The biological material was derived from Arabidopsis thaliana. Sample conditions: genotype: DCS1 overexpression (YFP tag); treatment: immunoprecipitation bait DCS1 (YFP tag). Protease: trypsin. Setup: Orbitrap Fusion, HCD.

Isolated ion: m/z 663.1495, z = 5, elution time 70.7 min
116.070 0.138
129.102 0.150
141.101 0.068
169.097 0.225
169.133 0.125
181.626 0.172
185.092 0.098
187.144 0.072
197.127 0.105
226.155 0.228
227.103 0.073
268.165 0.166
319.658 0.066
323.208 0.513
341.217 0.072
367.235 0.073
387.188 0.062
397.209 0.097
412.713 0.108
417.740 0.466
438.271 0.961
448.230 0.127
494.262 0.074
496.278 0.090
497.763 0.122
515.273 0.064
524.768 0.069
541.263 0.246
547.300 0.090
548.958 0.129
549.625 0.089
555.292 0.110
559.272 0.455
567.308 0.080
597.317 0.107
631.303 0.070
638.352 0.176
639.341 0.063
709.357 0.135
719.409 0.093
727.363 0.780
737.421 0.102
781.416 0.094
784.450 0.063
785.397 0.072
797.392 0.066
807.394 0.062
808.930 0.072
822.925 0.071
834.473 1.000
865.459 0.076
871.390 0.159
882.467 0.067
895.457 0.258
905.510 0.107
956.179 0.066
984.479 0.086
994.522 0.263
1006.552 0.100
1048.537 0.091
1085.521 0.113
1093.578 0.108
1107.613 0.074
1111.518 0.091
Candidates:
1) KEEATPAPAVVETPVKEPETTTTAPVAEPPKP, very strong
Elemental formula: C147H239N35O51
Intensity explained: 77%
Backbone bonds with an ion: 17 of 31
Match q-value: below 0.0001
Precursor neutral mass: 3310.711 Da
Order not shown by the fragments: K1-E3, A4-T5, P6-A7, E12-T21, P30-K31
Assigned peaks: y1 = 116.070 | int. PA-CO = 141.101 | int. PA = 169.097 | int. PV-CO = 169.133 | b3-H2O 2+ = 185.092 | int. PV = 197.127 | y2-H2O = 226.155 | int. EP = 227.103 | int. PAV = 268.165 | b6-H2O 2+ = 319.658 | y3-H2O = 323.208 | y3 = 341.217 | int. PAVV = 367.235 | b3 = 387.188 | int. PVAE = 397.209 | b8 2+ = 412.713 | y8 2+ = 417.740 | y4 = 438.271 | b9 2+ = 448.230 | int. PVAEP = 494.262 | int. PAVVE = 496.278 | b10 2+ = 497.763 | b5-H2O = 541.263 | b11 2+ = 547.300 | b5 = 559.272 | y5 = 567.308 | y6 = 638.352 | b7-H2O = 709.357 | y7-H2O = 719.409 | b7 = 727.363 | y7 = 737.421 | b8-NH3 = 807.394 | y8 = 834.473 | b9 = 895.457 | y9 = 905.510 | b10 = 994.522 | y10 = 1006.552 | y11 = 1107.613